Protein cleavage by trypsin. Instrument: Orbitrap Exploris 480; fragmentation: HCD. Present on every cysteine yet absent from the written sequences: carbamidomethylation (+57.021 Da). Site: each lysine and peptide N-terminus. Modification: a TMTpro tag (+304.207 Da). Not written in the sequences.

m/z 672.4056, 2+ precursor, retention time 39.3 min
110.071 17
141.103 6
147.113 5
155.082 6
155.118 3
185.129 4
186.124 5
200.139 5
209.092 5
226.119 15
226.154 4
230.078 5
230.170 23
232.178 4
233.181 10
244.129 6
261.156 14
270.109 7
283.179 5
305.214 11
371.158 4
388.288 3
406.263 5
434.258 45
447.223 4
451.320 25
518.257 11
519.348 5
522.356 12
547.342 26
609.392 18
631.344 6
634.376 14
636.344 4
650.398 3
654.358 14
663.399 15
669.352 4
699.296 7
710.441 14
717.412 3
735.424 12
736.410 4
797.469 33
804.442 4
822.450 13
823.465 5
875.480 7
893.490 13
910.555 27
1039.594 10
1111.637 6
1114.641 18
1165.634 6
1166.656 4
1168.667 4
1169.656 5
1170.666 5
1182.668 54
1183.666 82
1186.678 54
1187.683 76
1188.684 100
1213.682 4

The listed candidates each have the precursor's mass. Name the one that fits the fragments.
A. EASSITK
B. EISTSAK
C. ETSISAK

B. b and y ions with a match: 4 for A, 12 for B and 8 for C.

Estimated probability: 99%
Fragment annotation: 305.214 [tag ion]; 406.263 [a1]; 434.258 [b1]; 451.320 [y1]; 519.348 [a2]; 522.356 [y2]; 547.342 [b2]; 609.392 [y3]; 634.376 [b3]; 663.399 [precursor-H2O²⁺]; 710.441 [y4]; 717.412 [b4-H2O]; 735.424 [b4]; 797.469 [y5]; 804.442 [b5-H2O]; 822.450 [b5]; 823.465 [b5+i]; 875.480 [b6-H2O]; 893.490 [b6]; 910.555 [y6]